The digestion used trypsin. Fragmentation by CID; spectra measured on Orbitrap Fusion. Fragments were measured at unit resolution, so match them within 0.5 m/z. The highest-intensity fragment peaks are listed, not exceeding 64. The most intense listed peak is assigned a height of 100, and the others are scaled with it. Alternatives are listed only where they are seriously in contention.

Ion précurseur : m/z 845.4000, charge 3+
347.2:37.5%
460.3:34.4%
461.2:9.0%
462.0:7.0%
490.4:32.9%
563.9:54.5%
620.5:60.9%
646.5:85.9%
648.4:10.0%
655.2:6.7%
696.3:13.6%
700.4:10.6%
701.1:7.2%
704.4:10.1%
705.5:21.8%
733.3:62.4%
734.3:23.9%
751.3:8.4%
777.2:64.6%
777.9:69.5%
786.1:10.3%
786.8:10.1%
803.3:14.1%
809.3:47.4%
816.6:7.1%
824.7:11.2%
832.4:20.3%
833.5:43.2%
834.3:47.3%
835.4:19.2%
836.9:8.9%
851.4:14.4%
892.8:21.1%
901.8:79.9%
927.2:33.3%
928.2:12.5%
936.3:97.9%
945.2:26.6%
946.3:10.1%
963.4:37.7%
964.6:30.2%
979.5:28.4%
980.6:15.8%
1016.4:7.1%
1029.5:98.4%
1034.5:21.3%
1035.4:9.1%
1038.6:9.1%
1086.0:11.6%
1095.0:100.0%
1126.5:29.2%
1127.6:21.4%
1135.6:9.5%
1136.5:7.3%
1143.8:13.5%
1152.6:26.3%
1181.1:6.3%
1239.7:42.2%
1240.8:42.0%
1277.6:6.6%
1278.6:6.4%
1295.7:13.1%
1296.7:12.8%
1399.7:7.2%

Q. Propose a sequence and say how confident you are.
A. [+229.1629]-DTNGSQFFIC[+57.0215]TAETSWLDGR (firm)

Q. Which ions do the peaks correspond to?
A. {"347.2": "y_3+ +DGR", "460.3": "y_4+ +L", "646.5": "y_5+ +W", "733.3": "y_6+ +S", "834.3": "y_7+ +T", "963.4": "y_8+ +E", "1034.5": "y_9+ +A", "1135.6": "y_10+ +T", "1295.7": "y_11+ +C[+57.0215]", "648.4": "y_11++", "704.4": "b_5+", "832.4": "b_6+ +Q", "979.5": "b_7+ +F", "1126.5": "b_8+ +F", "1239.7": "b_9+ +I", "1399.7": "b_10+ +C[+57.0215]", "700.4": "b_10++", "751.3": "b_11++ +T", "786.8": "b_12++ +A", "901.8": "b_14++ +ET", "945.2": "b_15++ +S", "1016.4": "y_9-H2O+", "1277.6": "y_11-H2O+", "461.2": "y_4+ M+1", "734.3": "y_6+ M+1", "835.4": "y_7+ M+1", "980.6": "b_7+ M+1", "1035.4": "y_9+ M+1", "1127.6": "b_8+ M+1", "1136.5": "y_10+ M+1", "1278.6": "y_11-H2O+ M+1", "1296.7": "y_11+ M+1"}

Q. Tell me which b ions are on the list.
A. b5, b6, b7, b8, b9, b10, b11, b12, b14 and b15.

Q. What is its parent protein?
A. Peptidyl-prolyl cis-trans isomerase (PAPYR_2271, A0ABQ8US09), residues 151 to 170.

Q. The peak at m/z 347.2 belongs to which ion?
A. That's y_3+ at m/z 347.2, in other words the last 3 residues (DGR), charge 1+.

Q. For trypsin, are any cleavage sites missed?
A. None.